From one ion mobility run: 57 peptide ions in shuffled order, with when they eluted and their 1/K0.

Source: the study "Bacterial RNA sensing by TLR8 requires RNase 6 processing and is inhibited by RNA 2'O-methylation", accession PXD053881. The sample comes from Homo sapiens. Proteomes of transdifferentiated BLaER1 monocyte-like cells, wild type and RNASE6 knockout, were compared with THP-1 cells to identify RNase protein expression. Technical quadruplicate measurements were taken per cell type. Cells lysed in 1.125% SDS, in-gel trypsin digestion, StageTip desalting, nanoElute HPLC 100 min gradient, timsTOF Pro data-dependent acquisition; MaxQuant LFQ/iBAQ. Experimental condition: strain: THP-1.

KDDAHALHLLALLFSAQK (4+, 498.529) RT 83.4 min; 1/K0 = 0.786
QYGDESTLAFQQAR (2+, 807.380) RT 41.5 min; 1/K0 = 1.020
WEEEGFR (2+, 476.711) RT 27.2 min; 1/K0 = 0.772
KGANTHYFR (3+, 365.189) RT 5.6 min; 1/K0 = 0.690
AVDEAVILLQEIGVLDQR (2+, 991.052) RT 93.4 min; 1/K0 = 1.244
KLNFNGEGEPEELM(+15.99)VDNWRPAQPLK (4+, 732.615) RT 66.2 min; 1/K0 = 0.947
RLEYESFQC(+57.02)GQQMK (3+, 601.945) RT 32.7 min; 1/K0 = 0.846
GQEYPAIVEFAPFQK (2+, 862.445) RT 80.1 min; 1/K0 = 1.058
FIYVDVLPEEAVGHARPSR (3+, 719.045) RT 81.0 min; 1/K0 = 0.953
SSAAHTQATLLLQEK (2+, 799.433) RT 29.1 min; 1/K0 = 1.064
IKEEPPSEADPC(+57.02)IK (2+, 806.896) RT 22.1 min; 1/K0 = 1.032
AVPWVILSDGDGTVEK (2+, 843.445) RT 76.0 min; 1/K0 = 1.101
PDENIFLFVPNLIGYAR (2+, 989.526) RT 94.5 min; 1/K0 = 1.154
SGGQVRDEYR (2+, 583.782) RT 6.2 min; 1/K0 = 0.885
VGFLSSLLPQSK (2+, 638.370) RT 78.8 min; 1/K0 = 0.944
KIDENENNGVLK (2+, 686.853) RT 10.9 min; 1/K0 = 0.968
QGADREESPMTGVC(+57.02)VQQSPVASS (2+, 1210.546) RT 45.8 min; 1/K0 = 1.244
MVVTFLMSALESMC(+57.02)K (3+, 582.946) RT 94.6 min; 1/K0 = 0.875
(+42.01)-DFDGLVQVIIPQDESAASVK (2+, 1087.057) RT 90.4 min; 1/K0 = 1.219
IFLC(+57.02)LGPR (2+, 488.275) RT 60.6 min; 1/K0 = 0.828
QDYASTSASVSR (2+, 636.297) RT 12.6 min; 1/K0 = 0.930
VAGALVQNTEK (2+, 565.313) RT 13.2 min; 1/K0 = 0.887
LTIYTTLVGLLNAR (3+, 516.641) RT 91.8 min; 1/K0 = 0.833
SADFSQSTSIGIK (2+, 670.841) RT 39.9 min; 1/K0 = 0.956
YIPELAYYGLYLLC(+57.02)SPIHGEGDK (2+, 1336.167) RT 91.2 min; 1/K0 = 1.496
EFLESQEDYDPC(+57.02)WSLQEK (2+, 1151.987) RT 72.0 min; 1/K0 = 1.222
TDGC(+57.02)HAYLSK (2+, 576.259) RT 7.6 min; 1/K0 = 0.906
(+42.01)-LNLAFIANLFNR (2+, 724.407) RT 95.4 min; 1/K0 = 1.016
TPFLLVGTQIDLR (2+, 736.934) RT 83.0 min; 1/K0 = 1.050
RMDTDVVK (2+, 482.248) RT 8.6 min; 1/K0 = 0.819
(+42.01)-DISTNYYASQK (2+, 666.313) RT 36.0 min; 1/K0 = 0.955
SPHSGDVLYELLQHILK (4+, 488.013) RT 90.4 min; 1/K0 = 0.789
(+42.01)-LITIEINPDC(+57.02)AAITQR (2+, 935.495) RT 83.8 min; 1/K0 = 1.119
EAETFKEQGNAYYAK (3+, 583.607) RT 20.7 min; 1/K0 = 0.865
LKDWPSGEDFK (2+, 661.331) RT 36.1 min; 1/K0 = 0.939
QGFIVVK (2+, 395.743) RT 32.9 min; 1/K0 = 0.744
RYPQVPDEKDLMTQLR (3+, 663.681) RT 58.4 min; 1/K0 = 0.900
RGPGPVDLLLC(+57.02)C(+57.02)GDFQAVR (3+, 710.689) RT 76.5 min; 1/K0 = 0.862
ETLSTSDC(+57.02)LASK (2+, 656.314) RT 21.7 min; 1/K0 = 0.943
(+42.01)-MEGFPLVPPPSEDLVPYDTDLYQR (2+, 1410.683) RT 95.0 min; 1/K0 = 1.381
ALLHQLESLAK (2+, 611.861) RT 54.3 min; 1/K0 = 0.971
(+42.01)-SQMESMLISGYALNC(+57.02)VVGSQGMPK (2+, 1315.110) RT 88.8 min; 1/K0 = 1.499
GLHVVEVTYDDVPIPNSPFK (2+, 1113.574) RT 76.8 min; 1/K0 = 1.206
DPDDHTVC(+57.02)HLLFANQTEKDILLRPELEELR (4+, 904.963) RT 79.9 min; 1/K0 = 1.060
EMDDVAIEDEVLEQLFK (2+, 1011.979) RT 94.0 min; 1/K0 = 1.167
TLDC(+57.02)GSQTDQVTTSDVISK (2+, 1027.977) RT 39.0 min; 1/K0 = 1.154
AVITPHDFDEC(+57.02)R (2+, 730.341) RT 32.0 min; 1/K0 = 0.993
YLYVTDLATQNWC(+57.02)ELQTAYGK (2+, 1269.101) RT 86.0 min; 1/K0 = 1.301
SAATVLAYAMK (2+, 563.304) RT 55.6 min; 1/K0 = 0.882
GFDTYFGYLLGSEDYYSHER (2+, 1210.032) RT 86.3 min; 1/K0 = 1.324
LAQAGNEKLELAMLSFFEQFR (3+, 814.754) RT 93.3 min; 1/K0 = 0.935
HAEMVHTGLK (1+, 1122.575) RT 7.4 min; 1/K0 = 1.419
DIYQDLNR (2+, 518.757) RT 37.2 min; 1/K0 = 0.832
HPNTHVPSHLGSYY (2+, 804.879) RT 23.9 min; 1/K0 = 1.031
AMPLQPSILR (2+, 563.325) RT 57.4 min; 1/K0 = 0.875
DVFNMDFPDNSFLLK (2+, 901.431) RT 89.7 min; 1/K0 = 1.111
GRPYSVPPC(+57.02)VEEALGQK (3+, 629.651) RT 60.3 min; 1/K0 = 0.796